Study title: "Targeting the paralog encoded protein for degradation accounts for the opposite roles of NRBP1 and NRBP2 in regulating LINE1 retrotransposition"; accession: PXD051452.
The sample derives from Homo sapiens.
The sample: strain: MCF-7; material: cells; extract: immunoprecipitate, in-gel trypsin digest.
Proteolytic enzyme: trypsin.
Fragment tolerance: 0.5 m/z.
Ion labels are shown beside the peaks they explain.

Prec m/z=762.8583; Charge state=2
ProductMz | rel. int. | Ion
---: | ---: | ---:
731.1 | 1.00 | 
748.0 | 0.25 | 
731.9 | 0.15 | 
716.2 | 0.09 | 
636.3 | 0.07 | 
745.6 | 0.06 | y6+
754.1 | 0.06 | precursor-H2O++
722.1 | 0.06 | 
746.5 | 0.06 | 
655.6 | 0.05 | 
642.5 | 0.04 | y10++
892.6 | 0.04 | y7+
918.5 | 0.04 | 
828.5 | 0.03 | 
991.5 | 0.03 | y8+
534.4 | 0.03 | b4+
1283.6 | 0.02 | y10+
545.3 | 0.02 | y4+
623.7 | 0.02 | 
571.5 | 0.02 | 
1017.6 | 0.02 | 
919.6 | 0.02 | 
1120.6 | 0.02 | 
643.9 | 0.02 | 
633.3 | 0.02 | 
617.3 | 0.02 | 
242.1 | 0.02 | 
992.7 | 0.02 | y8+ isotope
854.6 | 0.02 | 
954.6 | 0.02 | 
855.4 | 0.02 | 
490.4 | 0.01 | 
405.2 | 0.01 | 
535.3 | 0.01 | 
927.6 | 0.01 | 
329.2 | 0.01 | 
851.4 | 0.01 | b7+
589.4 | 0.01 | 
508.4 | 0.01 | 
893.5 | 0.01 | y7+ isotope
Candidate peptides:
1) (+26.02)-SQYEVM(+15.99)AEQNRK (0.35)